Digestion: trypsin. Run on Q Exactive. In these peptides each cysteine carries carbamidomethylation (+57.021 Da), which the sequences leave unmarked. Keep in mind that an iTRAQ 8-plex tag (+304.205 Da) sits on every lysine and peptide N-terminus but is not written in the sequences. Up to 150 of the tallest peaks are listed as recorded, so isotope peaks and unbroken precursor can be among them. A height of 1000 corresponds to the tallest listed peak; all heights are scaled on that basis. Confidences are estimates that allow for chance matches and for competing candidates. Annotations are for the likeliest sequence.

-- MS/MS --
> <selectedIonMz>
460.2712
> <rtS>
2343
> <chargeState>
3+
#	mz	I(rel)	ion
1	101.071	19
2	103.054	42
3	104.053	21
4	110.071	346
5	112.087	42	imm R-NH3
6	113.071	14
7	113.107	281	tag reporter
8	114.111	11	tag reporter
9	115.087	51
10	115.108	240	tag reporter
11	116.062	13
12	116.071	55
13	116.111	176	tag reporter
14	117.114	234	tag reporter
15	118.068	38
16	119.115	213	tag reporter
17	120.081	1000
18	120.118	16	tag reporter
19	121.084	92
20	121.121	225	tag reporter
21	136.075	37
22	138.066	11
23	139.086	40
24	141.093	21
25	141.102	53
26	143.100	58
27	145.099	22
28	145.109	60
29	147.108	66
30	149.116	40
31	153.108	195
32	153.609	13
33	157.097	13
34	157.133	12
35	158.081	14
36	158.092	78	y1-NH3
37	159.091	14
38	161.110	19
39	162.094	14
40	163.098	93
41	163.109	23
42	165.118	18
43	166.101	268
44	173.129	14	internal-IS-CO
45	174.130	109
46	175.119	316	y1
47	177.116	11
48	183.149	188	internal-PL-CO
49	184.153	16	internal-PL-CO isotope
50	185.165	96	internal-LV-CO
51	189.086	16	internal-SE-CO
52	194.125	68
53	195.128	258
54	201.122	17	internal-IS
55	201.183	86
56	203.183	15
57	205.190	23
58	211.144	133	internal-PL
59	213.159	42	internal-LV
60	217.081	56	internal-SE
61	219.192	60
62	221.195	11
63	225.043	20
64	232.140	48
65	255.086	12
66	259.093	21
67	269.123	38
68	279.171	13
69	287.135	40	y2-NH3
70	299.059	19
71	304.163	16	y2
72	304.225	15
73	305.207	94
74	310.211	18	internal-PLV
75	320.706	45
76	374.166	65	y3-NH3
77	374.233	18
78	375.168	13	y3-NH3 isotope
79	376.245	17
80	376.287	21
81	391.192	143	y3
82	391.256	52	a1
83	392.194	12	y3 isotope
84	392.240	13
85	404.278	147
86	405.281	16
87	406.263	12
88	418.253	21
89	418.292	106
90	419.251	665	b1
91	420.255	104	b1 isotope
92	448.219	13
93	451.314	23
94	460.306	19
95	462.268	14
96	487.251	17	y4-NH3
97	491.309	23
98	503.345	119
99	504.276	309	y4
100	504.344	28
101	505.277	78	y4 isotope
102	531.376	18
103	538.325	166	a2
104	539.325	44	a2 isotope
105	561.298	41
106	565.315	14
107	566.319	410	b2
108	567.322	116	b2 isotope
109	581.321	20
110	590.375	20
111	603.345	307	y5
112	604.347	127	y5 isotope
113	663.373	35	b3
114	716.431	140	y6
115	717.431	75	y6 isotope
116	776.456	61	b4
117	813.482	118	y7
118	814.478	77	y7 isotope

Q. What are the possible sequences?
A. NFPLVISER
P(correct): 99%